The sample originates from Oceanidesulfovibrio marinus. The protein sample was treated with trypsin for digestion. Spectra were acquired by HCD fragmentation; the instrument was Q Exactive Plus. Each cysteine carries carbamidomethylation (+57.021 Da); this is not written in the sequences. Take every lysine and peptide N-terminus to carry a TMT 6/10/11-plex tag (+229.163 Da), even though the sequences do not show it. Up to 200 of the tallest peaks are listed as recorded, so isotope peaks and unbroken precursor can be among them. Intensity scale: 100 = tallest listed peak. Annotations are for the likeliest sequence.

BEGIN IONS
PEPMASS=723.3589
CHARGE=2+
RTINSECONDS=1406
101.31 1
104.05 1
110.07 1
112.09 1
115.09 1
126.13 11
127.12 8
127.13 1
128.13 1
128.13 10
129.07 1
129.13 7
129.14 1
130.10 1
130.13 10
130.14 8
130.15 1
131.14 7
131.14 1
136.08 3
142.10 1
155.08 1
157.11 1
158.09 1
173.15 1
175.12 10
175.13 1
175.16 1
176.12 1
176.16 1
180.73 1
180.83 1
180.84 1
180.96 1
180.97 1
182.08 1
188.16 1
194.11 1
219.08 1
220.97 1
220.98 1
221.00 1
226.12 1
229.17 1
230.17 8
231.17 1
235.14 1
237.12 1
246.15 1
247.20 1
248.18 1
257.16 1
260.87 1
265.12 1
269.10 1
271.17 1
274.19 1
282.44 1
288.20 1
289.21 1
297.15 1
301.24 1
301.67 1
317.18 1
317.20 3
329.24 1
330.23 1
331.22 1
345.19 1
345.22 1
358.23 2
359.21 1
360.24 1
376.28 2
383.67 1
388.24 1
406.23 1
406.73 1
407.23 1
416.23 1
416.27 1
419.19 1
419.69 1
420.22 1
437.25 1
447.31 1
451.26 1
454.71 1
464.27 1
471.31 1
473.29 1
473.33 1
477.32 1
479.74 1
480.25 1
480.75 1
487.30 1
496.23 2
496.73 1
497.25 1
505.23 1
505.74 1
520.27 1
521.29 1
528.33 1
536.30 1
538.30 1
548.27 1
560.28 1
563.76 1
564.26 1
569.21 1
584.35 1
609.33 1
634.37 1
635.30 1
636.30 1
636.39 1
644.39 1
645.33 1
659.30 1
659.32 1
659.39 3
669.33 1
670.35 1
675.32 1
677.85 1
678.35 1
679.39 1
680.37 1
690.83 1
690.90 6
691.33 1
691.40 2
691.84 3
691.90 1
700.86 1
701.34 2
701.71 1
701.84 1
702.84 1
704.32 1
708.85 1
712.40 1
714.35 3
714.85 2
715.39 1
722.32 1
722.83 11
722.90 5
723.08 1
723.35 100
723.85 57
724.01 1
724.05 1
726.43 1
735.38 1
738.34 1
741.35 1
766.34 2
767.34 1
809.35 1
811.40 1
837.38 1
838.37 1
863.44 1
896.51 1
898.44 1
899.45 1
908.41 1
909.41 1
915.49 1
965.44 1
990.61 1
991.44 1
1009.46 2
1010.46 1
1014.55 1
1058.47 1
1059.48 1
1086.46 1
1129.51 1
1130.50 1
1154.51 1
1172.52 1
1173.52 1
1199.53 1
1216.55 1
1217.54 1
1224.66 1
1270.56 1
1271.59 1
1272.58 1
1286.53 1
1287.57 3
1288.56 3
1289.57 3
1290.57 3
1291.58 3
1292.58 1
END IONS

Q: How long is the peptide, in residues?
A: The peptide has 11 residues.

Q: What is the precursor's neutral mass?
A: 1444.703 Da = 2 × (m/z − 1.00728).

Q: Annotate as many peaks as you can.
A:
m/z 175.12: y1 +R
m/z 274.19: y2 +V
m/z 437.25: y3 +Y
m/z 538.30: y4 +T
m/z 609.33: y5 +A
m/z 680.37: y6 +A
m/z 811.40: y7 +M
m/z 898.44: y8 +S
m/z 1058.47: y9 +C
m/z 1129.51: y10 +A
m/z 317.20: b1 +S
m/z 388.24: b2 +A
m/z 548.27: b3 +C
m/z 635.30: b4 +S
m/z 766.34: b5 +M
m/z 837.38: b6 +A
m/z 908.41: b7 +A
m/z 1009.46: b8 +T
m/z 1172.52: b9 +Y
m/z 1271.59: b10 +V
m/z 157.11: y1-18
m/z 158.09: y1-17
m/z 257.16: y2-17
m/z 420.22: y3-17
m/z 991.44: b8-18
m/z 1154.51: b9-18
m/z 289.21: a1
m/z 360.24: a2
m/z 520.27: a3
m/z 738.34: a5
m/z 714.35: precursor-18(2+)
m/z 723.35: precursor(2+)
m/z 104.05: imm(M)
m/z 112.09: imm(R-17)
m/z 136.08: imm(Y)
m/z 230.17: intact tag
m/z 126.13: tag reporter
m/z 127.12: tag reporter
m/z 127.13: tag reporter
m/z 128.13: tag reporter
m/z 128.13: tag reporter
m/z 129.13: tag reporter
m/z 129.14: tag reporter
m/z 130.13: tag reporter
m/z 130.14: tag reporter
m/z 130.15: tag reporter
m/z 131.14: tag reporter
m/z 131.14: tag reporter
m/z 176.12: y1+i
m/z 231.17: intact tag+i
m/z 636.30: b4+i
m/z 714.85: precursor-18(2+)+i
m/z 723.85: precursor(2+)+i
m/z 767.34: b5+i
m/z 899.45: y8+i
m/z 909.41: b7+i
m/z 1010.46: b8+i
m/z 1059.48: y9+i
m/z 1173.52: b9+i

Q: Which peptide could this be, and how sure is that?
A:
1) SACSMAATYVR [almost certain]
Probable second peptide in the scan: TFQEQPAQLR, 2+, precursor 723.90. Ions: y2 288.20, y5 584.35, y6 712.40, b4 735.38, b5 863.44